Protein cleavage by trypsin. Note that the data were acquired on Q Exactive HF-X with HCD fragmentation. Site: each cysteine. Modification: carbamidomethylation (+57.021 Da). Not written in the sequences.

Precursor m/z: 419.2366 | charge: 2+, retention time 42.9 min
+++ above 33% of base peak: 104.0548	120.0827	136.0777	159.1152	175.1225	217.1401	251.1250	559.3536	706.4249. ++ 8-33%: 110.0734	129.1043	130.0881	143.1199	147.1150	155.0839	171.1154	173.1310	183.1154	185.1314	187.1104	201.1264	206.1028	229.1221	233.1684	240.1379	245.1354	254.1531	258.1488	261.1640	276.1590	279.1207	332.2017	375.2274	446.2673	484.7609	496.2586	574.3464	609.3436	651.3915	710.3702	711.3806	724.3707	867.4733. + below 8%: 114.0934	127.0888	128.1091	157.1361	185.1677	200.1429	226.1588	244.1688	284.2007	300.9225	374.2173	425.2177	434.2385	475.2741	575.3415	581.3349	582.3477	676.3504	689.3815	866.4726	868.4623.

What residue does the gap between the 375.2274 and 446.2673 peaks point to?
Gap 71.0399: alanine (A), residue mass 71.0371.

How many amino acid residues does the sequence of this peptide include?
Residues: 7.

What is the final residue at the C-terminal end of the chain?
K, that is, lysine.

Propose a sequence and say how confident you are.
MFIAVEK (firm, 99%)

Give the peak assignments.
imm(M) 104.0548; imm(F) 120.0827; y1-H2O+ 129.1043; y1-NH3+ 130.0881; y1+ 147.1150; a2+ 251.1250; y2-H2O+ 258.1488; y2+ 276.1590; b2+ 279.1207; int IAV 284.2007; int FIA 332.2017; y3+ 375.2274; y4+ 446.2673; y5+ 559.3536; y6+ 706.4249

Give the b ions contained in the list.
b2.

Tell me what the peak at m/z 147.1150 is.
The m/z 147.1150 peak is y1+, meaning the last residue (K), charge 1+.

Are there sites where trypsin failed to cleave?
It has none.